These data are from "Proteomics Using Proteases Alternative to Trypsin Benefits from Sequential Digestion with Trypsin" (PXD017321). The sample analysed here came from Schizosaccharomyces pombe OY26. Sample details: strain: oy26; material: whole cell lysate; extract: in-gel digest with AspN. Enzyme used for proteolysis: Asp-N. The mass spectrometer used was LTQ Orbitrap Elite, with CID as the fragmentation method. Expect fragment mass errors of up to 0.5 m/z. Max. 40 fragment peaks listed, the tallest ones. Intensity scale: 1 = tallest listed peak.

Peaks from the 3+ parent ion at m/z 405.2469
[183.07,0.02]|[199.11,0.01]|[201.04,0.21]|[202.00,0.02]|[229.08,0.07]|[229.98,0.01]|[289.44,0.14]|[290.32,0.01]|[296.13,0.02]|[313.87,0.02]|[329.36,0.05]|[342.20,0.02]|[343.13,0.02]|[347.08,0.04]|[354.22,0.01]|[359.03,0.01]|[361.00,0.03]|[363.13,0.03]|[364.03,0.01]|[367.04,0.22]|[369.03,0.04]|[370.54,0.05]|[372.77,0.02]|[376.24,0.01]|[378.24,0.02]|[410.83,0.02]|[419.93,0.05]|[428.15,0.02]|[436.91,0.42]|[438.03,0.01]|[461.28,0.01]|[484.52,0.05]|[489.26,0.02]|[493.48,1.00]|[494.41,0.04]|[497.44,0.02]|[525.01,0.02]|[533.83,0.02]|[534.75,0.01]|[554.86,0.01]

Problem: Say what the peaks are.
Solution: 489.26 y5, 436.91 y8^2+, 493.48 y9^2+, 367.04 y10^3+, 342.20 b3, 201.04 a2

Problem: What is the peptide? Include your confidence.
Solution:
1) DLIVRKGGKVE	99%

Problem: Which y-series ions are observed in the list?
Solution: y5, y8, y9 and y10.

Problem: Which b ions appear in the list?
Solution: b3.

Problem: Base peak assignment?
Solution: m/z 493.48 = y9^2+; the last 9 residues (IVRKGGKVE), charge 2+.

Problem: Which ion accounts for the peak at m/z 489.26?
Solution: The ion y5 accounts for m/z 489.26: the last 5 residues (GGKVE), charge 1+.